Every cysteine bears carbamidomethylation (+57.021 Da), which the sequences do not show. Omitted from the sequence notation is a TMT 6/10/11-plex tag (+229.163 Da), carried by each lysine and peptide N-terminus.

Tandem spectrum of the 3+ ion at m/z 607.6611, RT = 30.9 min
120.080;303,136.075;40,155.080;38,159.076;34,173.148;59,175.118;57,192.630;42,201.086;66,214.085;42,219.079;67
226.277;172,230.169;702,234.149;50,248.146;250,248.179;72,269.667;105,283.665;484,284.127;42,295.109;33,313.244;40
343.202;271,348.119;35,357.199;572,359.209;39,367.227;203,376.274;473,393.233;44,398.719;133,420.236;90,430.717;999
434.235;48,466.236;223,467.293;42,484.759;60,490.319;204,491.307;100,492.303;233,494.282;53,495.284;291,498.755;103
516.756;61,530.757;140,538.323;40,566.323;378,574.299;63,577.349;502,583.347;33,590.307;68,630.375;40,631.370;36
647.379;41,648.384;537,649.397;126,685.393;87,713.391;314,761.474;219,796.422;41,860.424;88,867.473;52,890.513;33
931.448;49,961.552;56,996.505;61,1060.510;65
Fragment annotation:
mz,ion
376.274,y1 +K
490.319,y2 +N
577.349,y3 +S
648.384,y4 +A
761.474,y5 +L
890.513,y6 +E
961.552,y7 +A
367.227,b1 +H
495.284,b2 +Q
248.146,b2 2+
566.323,b3 +A
283.665,b3 2+
713.391,b4 +F
357.199,b4 2+
860.424,b5 +M(ox)
430.717,b5 2+
466.236,b6 2+ +A
1060.510,b7 +E
530.757,b7 2+
630.375,y4-H2O
996.505,b7-CH4SO
467.293,a2
538.323,a3
685.393,a4
159.076,int(AS)
201.086,int(AE)
219.079,int(M(ox)A)
295.109,int(FM(ox))
348.119,int(M(ox)AE)
120.080,Imm-F
230.169,whole tag
Peptide call: HQAFM(ox)AELASNK
Assignment confidence: 99%
Modifications: oxidation on M5; Elemental formula: C74[13C]8H131N19[15N]2O23S; Monoisotopic mass: 1819.9656 Da; Precursor mass error: -2.3 ppm; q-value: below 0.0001; Protein match: Spectrin beta chain, non-erythrocytic 1 (SPTBN1, Q01082); Residues: 1316-1327; Protein's organism: Homo sapiens; Observed mass: 1819.961 Da; Order not shown by the fragments: none

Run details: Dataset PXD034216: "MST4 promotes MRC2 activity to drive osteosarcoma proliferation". The biological source of the sample is Homo sapiens. Recorded for this sample: strain: SaOS-2; material: osteosarcoma cells; tmt mix: MST4 overexpression and empty vector control, three replicates each. Protease used: trypsin. Which instrument and fragmentation? Orbitrap Fusion and HCD.